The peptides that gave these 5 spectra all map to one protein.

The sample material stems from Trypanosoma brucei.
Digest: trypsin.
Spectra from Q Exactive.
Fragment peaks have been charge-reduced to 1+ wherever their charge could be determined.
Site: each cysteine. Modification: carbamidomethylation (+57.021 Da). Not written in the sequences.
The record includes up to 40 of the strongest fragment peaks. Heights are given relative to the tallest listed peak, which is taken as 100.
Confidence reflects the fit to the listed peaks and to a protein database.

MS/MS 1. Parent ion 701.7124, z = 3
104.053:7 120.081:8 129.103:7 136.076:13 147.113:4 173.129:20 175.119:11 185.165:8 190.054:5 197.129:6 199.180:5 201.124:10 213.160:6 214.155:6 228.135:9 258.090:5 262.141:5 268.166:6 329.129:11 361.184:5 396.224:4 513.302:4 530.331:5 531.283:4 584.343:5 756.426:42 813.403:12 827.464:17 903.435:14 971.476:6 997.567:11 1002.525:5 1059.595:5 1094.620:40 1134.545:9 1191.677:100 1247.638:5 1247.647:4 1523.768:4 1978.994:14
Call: VLNSVAPCAPPGIAPELLER
Probability correct: 0.99
Identified fragments:
104.053 7 n/a
120.081 8 n/a
129.103 7 n/a
136.076 13 n/a
147.113 4 n/a
173.129 20 n/a
175.119 11 y1
185.165 8 a2
190.054 5 n/a
197.129 6 n/a
199.180 5 n/a
201.124 10 n/a
213.160 6 b2
214.155 6 n/a
228.135 9 internal LN
258.090 5 internal PC
262.141 5 n/a
268.166 6 internal VAP
329.129 11 internal APC
361.184 5 n/a
396.224 4 b4-H2O
513.302 4 b5
530.331 5 y4
531.283 4 n/a
584.343 5 b6
756.426 42 y6
813.403 12 n/a
827.464 17 y7
903.435 14 n/a
971.476 6 n/a
997.567 11 y9
1002.525 5 y19++
1059.595 5 n/a
1094.620 40 y10
1134.545 9 n/a
1191.677 100 y11
1247.638 5 n/a
1247.647 4 n/a
1523.768 4 n/a
1978.994 14 n/a

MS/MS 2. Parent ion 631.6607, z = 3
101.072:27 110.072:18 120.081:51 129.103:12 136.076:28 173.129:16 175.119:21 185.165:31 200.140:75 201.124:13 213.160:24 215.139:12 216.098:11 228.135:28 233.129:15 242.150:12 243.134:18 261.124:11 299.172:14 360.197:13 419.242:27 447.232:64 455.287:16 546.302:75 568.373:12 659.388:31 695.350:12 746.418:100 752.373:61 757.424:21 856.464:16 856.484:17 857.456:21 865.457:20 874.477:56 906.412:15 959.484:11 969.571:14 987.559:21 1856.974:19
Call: NIACFTAQIQSLVSQGR
Probability correct: 0.99
Identified fragments:
101.072 27 imm. Q
110.072 18 n/a
120.081 51 imm. F
129.103 12 n/a
136.076 28 n/a
173.129 16 internal SL-CO
175.119 21 y1
185.165 31 internal LV-CO
200.140 75 a2
201.124 13 internal SL
213.160 24 internal LV
215.139 12 n/a
216.098 11 internal QS
228.135 28 b2
233.129 15 n/a
242.150 12 internal QI
243.134 18 n/a
261.124 11 n/a
299.172 14 b3
360.197 13 y3
419.242 27 n/a
447.232 64 y4
455.287 16 n/a
546.302 75 y5
568.373 12 n/a
659.388 31 y6
695.350 12 n/a
746.418 100 y7
752.373 61 n/a
757.424 21 n/a
856.464 16 y8-H2O
856.484 17 n/a
857.456 21 y8-NH3
865.457 20 n/a
874.477 56 y8
906.412 15 b8
959.484 11 n/a
969.571 14 n/a
987.559 21 y9
1856.974 19 n/a

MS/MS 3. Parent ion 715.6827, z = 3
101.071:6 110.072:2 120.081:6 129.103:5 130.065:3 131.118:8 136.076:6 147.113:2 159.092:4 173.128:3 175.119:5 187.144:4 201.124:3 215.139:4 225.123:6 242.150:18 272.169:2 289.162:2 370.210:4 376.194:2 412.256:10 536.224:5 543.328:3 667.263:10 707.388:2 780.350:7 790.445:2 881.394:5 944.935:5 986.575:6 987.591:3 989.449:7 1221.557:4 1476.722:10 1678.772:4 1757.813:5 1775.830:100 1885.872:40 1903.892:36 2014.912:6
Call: LQQPSDRVPGWTLMCSGGR
Probability correct: 0.99
Identified fragments:
101.071 6 imm. Q
110.072 2 n/a
120.081 6 n/a
129.103 5 n/a
130.065 3 n/a
131.118 8 n/a
136.076 6 n/a
147.113 2 n/a
159.092 4 imm. W
173.128 3 n/a
175.119 5 y1
187.144 4 internal TL-CO
201.124 3 n/a
215.139 4 internal TL
225.123 6 b2-NH3
242.150 18 b2
272.169 2 n/a
289.162 2 y3
370.210 4 b3
376.194 2 y4
412.256 10 n/a
536.224 5 y5
543.328 3 n/a
667.263 10 y6
707.388 2 n/a
780.350 7 y7
790.445 2 n/a
881.394 5 y8
944.935 5 n/a
986.575 6 n/a
987.591 3 n/a
989.449 7 n/a
1221.557 4 y11
1476.722 10 y13
1678.772 4 y15
1757.813 5 y16-H2O
1775.830 100 y16
1885.872 40 y17-H2O
1903.892 36 y17
2014.912 6 y18-NH3

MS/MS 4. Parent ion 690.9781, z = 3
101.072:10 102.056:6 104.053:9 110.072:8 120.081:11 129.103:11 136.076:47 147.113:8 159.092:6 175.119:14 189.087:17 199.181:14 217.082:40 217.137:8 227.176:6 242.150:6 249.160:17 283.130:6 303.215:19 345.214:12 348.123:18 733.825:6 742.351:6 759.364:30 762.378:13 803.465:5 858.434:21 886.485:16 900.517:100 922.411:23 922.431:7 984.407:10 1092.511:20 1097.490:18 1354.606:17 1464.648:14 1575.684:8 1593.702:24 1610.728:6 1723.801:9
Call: SEMLQQFDGLCTENDKR
Probability correct: 0.99
Identified fragments:
101.072 10 imm. Q
102.056 6 imm. E
104.053 9 imm. M
110.072 8 n/a
120.081 11 imm. F
129.103 11 n/a
136.076 47 n/a
147.113 8 n/a
159.092 6 n/a
175.119 14 y1
189.087 17 a2
199.181 14 n/a
217.082 40 b2
217.137 8 n/a
227.176 6 n/a
242.150 6 n/a
249.160 17 n/a
283.130 6 n/a
303.215 19 y2
345.214 12 n/a
348.123 18 b3
733.825 6 n/a
742.351 6 n/a
759.364 30 n/a
762.378 13 y6
803.465 5 n/a
858.434 21 n/a
886.485 16 n/a
900.517 100 n/a
922.411 23 y7
922.431 7 n/a
984.407 10 n/a
1092.511 20 y9
1097.490 18 n/a
1354.606 17 y11
1464.648 14 y12-H2O
1575.684 8 n/a
1593.702 24 y13-NH3
1610.728 6 y13
1723.801 9 y14

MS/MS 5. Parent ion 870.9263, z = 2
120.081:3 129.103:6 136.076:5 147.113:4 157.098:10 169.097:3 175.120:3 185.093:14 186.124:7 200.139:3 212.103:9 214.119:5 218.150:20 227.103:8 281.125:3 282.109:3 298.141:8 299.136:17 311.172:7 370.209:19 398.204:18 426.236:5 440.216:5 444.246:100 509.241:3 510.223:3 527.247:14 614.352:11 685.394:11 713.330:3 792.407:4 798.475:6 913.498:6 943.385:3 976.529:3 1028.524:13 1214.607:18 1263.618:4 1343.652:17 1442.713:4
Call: SPNVEWDDIAGIPEAK
Probability correct: 0.99
Identified fragments:
120.081 3 n/a
129.103 6 y1-H2O
136.076 5 n/a
147.113 4 y1
157.098 10 a2
169.097 3 n/a
175.120 3 n/a
185.093 14 b2
186.124 7 internal NV-CO
200.139 3 y2-H2O
212.103 9 internal PN
214.119 5 internal NV
218.150 20 y2
227.103 8 internal PE
281.125 3 b3-H2O
282.109 3 b3-NH3
298.141 8 internal PEA
299.136 17 b3
311.172 7 internal PNV
370.209 19 a4
398.204 18 b4
426.236 5 y4-H2O
440.216 5 internal PNVE
444.246 100 y4
509.241 3 b5-H2O
510.223 3 b5-NH3
527.247 14 b5
614.352 11 y6
685.394 11 y7
713.330 3 b6
792.407 4 n/a
798.475 6 y8
913.498 6 y9
943.385 3 b8
976.529 3 n/a
1028.524 13 y10
1214.607 18 y11
1263.618 4 n/a
1343.652 17 y12
1442.713 4 y13

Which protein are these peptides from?
Katanin p60 ATPase-containing subunit A1 (KATNA1, Q38CB9).

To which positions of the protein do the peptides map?
LQQPSDRVPGWTLMCSGGR (101-119), NIACFTAQIQSLVSQGR (164-180), VLNSVAPCAPPGIAPELLER (367-386), SPNVEWDDIAGIPEAK (395-410), SEMLQQFDGLCTENDKR (522-538).

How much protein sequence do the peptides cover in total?
Sequence coverage is 13% (89 of 680 residues).